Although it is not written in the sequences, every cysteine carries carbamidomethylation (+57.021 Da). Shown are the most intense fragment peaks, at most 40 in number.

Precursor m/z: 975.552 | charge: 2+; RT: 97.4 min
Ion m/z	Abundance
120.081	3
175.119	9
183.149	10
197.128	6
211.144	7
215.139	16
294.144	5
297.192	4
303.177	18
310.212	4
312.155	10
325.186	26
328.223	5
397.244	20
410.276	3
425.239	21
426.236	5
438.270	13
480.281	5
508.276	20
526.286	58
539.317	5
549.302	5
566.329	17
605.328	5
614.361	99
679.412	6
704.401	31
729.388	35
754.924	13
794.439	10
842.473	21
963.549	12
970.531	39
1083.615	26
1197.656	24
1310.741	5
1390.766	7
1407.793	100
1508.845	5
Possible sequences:
* QSLLTPLNLQIDPTIQR [99%]
PTMs: none
Cleavages seen: 11 of 16
Taxon: Homo sapiens
Neutral mass: 1949.089 Da
Peaks accounted for: 1407.793 (y(12)), 614.361 (y(5)), 526.286 (b(5)-NH3), 970.531 (y(8)), 729.388 (y(6)), 704.401 (y(12)++), 325.186 (internal-PLN), 1083.615 (y(9)), 1197.656 (y(10)), 842.473 (y(7)), 425.239 (b(4)-NH3), 303.177 (y(2)), 566.329 (internal-PLNLQ), 215.139 (internal-LT), 754.924 (y(13)++), 438.270 (internal-PLNL), 963.549 (b(9)-NH3), 312.155 (b(3)-NH3), 183.149 (internal-PL-CO), 175.119 (y(1)), 1390.766 (y(12)-NH3), 211.144 (internal-PL), 197.128 (internal-LT-H2O), 679.412 (internal-PLNLQI), 426.236 (internal-TPLN), 1508.845 (y(13)), 1310.741 (y(11)), 328.223 (internal-LLT), 310.212 (internal-LLT-H2O)

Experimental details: The sample material stems from Homo sapiens. Recorded for this sample: material: saliva; clinical group: healthy; fraction: 7. Fragmentation mode: HCD.